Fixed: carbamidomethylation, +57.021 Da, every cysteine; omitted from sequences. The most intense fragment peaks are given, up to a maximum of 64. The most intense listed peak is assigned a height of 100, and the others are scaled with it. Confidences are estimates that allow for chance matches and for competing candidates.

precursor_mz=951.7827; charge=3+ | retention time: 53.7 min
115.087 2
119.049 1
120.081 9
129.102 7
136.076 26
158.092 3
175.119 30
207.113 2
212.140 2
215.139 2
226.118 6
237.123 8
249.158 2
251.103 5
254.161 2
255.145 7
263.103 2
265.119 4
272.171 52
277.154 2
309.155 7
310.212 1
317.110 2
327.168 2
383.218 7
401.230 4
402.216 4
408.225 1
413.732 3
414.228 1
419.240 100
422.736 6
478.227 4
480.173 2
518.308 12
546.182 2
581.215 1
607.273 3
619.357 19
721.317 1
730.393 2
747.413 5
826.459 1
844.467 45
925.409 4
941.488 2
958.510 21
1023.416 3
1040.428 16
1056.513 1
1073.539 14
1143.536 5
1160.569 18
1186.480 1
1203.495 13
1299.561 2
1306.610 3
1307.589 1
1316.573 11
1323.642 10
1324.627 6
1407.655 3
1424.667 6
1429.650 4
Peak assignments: 175.12 [y1 +R], 272.17 [y2 +P], 419.24 [y3 +F], 518.31 [y4 +V], 619.36 [y5 +T], 747.41 [y6 +Q], 844.47 [y7 +P], 422.74 [y7++], 958.51 [y8 +N], 1073.54 [y9 +D], 1160.57 [y10 +S], 1323.64 [y11 +Y], 1424.67 [y12 +T], 478.23 [b4], 607.27 [b5 +E], 721.32 [b6 +N], 925.41 [b8 +GF], 1040.43 [b9 +D], 1203.50 [b10 +Y], 1316.57 [b11 +L], 1429.65 [b12 +L], 158.09 [y1-NH3], 254.16 [y2-H2O], 255.15 [y2-NH3], 401.23 [y3-H2O], 402.22 [y3-NH3], 730.39 [y6-NH3], 826.46 [y7-H2O], 413.73 [y7-H2O++], 414.23 [y7-NH3++], 941.49 [y8-NH3], 1056.51 [y9-NH3], 1143.54 [y10-NH3], 1306.61 [y11-NH3], 1407.66 [y12-NH3], 1023.42 [b9-NH3], 1186.48 [b10-NH3], 1299.56 [b11-NH3], 215.14 [internal LT], 226.12 [internal PQ], 237.12 [internal TY-CO], 249.16 [internal YL-CO], 251.10 [internal YS], 263.10 [internal FD], 265.12 [internal TY], 277.15 [internal YL], 309.16 [internal PQT-H2O], 317.11 [internal SDN], 327.17 [internal PQT], 480.17 [internal YSDN], 120.08 [immonium F], 136.08 [immonium Y]
Putative peptide: KSFDENGFDYLLTYSDNPQTVFPR 99%
Chemical formula: C130H185N31O42 | Precursor mass error: -1.1 ppm | Matched intensity: 94% | Bond coverage: 19 of 23 | Protein: StAR-related lipid transfer protein 7, mitochondrial (STARD7, Q9NQZ5) | Organism: Homo sapiens | Observed mass: 2852.326 Da | Residues the ladder does not order: K1-D4, G7-F8

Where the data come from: Origin (species): Homo sapiens. Fragmentation used: HCD.